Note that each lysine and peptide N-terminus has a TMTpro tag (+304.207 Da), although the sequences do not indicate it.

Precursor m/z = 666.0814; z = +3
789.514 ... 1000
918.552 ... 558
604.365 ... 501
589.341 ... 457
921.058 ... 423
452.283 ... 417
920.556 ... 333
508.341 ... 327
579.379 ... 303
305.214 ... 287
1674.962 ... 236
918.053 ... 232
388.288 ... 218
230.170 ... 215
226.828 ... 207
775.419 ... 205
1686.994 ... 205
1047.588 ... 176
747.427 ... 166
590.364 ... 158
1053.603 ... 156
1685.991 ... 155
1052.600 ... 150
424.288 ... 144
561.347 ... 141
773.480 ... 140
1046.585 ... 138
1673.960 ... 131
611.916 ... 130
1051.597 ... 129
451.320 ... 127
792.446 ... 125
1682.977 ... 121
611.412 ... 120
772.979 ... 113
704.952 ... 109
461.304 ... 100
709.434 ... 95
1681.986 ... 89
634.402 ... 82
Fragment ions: 451.320 is y1; 508.341 is y2; 579.379 is y3; 789.514 is y5; 611.412 is y6^2; 772.979 is y8^2; 452.283 is b1; 589.341 is b2; 775.419 is b3; 604.365 is b4^2; 709.434 is b6^2; 424.288 is a1; 561.347 is a2; 747.427 is a3; 305.214 is whole tag; 611.916 is y6^2 13C; 773.480 is y8^2 13C
Interpretation: FHWKPLAGK
Est. probability: 0.99
Other candidates: none found
Monoisotopic mass: 1995.2240 Da; Precursor error: -0.8 ppm; Matched intensity: 51%; Bonds covered: 7 of 8; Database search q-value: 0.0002

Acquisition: The proteins underwent trypsin digestion. Spectrometer: Orbitrap Fusion Lumos.